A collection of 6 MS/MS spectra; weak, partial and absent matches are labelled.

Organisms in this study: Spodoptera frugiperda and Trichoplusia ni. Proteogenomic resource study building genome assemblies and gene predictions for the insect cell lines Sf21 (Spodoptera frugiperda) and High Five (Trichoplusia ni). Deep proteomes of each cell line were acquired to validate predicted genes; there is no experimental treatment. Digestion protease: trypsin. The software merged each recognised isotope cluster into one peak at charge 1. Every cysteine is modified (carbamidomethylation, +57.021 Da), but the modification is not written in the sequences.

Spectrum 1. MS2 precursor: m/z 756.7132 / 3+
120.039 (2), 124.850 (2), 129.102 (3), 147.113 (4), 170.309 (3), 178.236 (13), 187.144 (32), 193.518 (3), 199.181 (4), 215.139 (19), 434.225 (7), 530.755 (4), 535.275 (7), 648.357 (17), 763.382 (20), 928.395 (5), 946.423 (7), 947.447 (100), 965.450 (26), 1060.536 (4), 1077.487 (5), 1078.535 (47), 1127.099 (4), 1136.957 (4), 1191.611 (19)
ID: TLASSSQDSSLILW[Oxidation]DLTTGEK
Posterior probability: 0.40
Measured neutral mass: 2267.118 Da
Assignments: y8-H2O (947.447) | y9 (1078.535) | a2 (187.144) | y8 (965.450) | y7 (763.382) | b2 (215.139) | y10 (1191.611) | y6 (648.357) | b10-H2O (946.423) | y4 (434.225) | y5 (535.275) | b11 (1077.487) | y9-H2O (1060.536) | y1 (147.113) | y1-H2O (129.102)

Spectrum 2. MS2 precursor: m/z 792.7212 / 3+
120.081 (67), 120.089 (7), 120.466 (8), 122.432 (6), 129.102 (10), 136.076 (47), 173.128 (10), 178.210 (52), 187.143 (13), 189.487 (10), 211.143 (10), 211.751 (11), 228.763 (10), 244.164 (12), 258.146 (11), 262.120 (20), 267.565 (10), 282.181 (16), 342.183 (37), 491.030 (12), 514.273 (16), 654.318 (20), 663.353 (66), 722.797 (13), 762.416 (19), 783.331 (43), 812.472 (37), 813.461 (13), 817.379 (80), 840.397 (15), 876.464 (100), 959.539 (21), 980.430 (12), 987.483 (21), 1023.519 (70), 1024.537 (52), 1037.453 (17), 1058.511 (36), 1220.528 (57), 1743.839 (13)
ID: MPLATSTDYGNSLFNVQM[Oxidation]LQK selected as M+2
Posterior probability: 0.90
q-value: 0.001 | Protein: Spectrin beta chain (LOC113495669, A0A7E5VQ84) | Measured neutral mass: 2375.142 Da (M+2 peak) | Residues the ladder does not order: M1-L3, A4-T5, S6-D8, N11-L13, Q17-K21
Assignments: y7 (876.464) | b8 (817.379) | y8 (1023.519) | imm F (120.081) | y5 (663.353) | b12-H2O (1220.528) | imm Y (136.076) | b3 (342.183) | internal FN (262.120) | y6 (762.416) | b10 (1037.453) | b5 (514.273) | internal PLA (282.181) | b9 (980.430) | y2-NH3 (258.146) | y1-H2O (129.102) | internal PL (211.143)

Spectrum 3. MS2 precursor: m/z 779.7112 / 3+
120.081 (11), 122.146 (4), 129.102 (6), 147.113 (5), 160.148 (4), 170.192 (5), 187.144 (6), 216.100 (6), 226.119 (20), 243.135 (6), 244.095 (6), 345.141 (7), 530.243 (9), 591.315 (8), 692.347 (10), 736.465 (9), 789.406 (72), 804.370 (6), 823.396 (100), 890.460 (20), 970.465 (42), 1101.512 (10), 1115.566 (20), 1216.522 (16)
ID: FSLEQSPGFNNPQTPTSAANTK selected as M+1
Posterior probability: 0.80
Measured neutral mass: 2336.112 Da (M+1 peak)
Assignments: y8 (789.406) | y11 (1115.566) | y9 (890.460) | imm F (120.081) | y7 (692.347) | y6 (591.315) | internal EQS (345.141) | y1-H2O (129.102) | y1 (147.113)

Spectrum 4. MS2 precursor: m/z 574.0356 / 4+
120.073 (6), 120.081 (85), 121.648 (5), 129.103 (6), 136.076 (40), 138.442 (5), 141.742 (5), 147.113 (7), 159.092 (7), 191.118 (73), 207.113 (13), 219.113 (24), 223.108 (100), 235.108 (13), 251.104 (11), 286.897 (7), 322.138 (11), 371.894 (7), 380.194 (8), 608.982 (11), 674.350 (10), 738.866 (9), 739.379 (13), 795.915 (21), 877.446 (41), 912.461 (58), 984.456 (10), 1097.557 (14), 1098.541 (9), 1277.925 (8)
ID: AFSYAYLEHLLTDKSEYNK selected as M+1
Posterior probability: 0.90
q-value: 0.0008 | Protein: Ubiquitin thioesterase (LOC113497178, A0A7E5VVT6) | Measured neutral mass: 2292.113 Da (M+1 peak) | Residues the ladder does not order: A1-F2, S3-Y4, A5-L7, H9-L10, T12-N18
Assignments: internal SY-CO (223.108) | imm F (120.081) | a2 (191.118) | y15^2 (912.461) | imm Y (136.076) | b2 (219.113) | y9 (1097.557) | internal FS-CO (207.113) | internal FS (235.108) | internal SYA (322.138) | internal SY (251.104) | y11^2 (674.350) | y8 (984.456) | y12^2 (738.866) | internal LEH (380.194) | y1 (147.113) | y1-H2O (129.103)

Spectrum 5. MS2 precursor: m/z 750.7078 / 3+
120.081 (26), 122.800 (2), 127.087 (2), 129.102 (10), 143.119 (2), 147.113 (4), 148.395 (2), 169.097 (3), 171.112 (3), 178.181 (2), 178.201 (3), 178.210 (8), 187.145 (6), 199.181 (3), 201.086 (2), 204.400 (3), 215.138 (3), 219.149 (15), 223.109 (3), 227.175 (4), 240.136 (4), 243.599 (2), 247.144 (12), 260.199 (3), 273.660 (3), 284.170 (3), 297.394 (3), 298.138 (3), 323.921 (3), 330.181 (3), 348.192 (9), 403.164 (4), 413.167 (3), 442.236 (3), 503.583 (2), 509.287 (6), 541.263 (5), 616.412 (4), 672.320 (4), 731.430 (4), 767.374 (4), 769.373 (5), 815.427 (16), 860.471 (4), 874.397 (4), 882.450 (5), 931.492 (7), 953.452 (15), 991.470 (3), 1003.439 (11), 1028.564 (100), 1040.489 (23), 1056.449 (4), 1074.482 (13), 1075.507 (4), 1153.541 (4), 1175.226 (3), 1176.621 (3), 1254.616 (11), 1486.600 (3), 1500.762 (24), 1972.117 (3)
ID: EKADVEMAEAFPAEDKVELK selected as M+1
Posterior probability: 0.99
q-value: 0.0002 | Protein: Uncharacterized protein LOC113501910 isoform X1 (LOC113501910, A0A7E5WED3) | Measured neutral mass: 2249.102 Da (M+1 peak) | Residues the ladder does not order: E1-E6, M7-A8, P12-A13, K16-E18
Assignments: y9 (1028.564) | imm F (120.081) | b10 (1074.482) | b9 (1003.439) | y1-H2O (129.102) | internal PAEDK (541.263) | b2-H2O (240.136) | b6 (672.320) | y6 (731.430) | y1 (147.113) | y7 (860.471) | y5 (616.412) | b8 (874.397) | internal MAEA (403.164) | internal PAED (413.167) | internal PAE (298.138) | y2 (260.199) | internal PA (169.097) | internal AE (201.086)

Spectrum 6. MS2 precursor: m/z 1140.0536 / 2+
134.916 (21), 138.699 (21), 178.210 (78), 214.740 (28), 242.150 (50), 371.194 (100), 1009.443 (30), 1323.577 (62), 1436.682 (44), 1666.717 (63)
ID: LQELQTELFEYTSYVGSDR selected as M+1
Posterior probability: 0.60
Measured neutral mass: 2278.093 Da (M+1 peak)
Assignments: b3 (371.194) | y11 (1323.577) | b2 (242.150) | y12 (1436.682)